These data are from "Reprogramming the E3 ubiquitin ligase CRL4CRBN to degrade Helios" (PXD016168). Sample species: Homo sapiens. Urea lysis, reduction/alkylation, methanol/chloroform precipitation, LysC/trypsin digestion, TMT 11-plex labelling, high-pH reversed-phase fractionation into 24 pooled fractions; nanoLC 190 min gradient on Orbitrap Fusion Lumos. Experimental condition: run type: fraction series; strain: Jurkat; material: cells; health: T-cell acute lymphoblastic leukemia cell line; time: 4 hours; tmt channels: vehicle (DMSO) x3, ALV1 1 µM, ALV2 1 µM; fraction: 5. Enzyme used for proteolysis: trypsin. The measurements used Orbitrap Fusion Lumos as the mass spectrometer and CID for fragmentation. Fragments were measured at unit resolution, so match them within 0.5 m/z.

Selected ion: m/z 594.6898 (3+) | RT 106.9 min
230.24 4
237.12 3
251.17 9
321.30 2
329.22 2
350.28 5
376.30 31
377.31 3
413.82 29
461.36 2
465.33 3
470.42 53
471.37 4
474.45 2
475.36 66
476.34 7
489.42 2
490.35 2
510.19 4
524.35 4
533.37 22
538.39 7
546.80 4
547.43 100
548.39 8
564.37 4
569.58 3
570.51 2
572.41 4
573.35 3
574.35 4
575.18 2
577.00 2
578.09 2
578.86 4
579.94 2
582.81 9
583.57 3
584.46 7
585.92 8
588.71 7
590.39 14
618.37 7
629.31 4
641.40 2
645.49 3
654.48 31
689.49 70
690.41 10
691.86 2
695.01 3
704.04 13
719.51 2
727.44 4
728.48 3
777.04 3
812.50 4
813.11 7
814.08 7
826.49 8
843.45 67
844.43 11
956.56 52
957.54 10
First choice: (tmt)-VAALGSDLHVDVK(tmt), 0.99
Elemental formula: C74[13C]8H138N18[15N]2O23 | Theoretical neutral mass: 1781.0453 Da | Share of listed intensity explained: 72% | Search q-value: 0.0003 | Protein's organism: Homo sapiens | Observed mass: 1781.048 Da | Order taken from the database: A3-L4, S6-D7
Fragment annotation:
230.24 4 ?
237.12 3 ?
251.17 9 ?
321.30 2 ?
329.22 2 b1
350.28 5 ?
376.30 31 y1
377.31 3 y1 isotope
413.82 29 ?
461.36 2 ?
465.33 3 ?
470.42 53 y6²⁺
471.37 4 ?
474.45 2 ?
475.36 66 y2
476.34 7 y2 isotope
489.42 2 ?
490.35 2 ?
510.19 4 ?
524.35 4 ?
533.37 22 ?
538.39 7 ?
546.80 4 ?
547.43 100 b9²⁺
548.39 8 ?
564.37 4 ?
569.58 3 ?
570.51 2 ?
572.41 4 y3-H2O
573.35 3 ?
574.35 4 ?
575.18 2 ?
577.00 2 ?
578.09 2 ?
578.86 4 ?
579.94 2 ?
582.81 9 ?
583.57 3 ?
584.46 7 b4
585.92 8 ?
588.71 7 ?
590.39 14 y3
618.37 7 ?
629.31 4 ?
641.40 2 b5
645.49 3 ?
654.48 31 b11²⁺
689.49 70 y4
690.41 10 y4 isotope
691.86 2 y11²⁺
695.01 3 ?
704.04 13 b12²⁺
719.51 2 ?
727.44 4 y12²⁺
728.48 3 ?
777.04 3 ?
812.50 4 ?
813.11 7 ?
814.08 7 ?
826.49 8 y5
843.45 67 b7
844.43 11 b7 isotope
956.56 52 b8
957.54 10 b8 isotope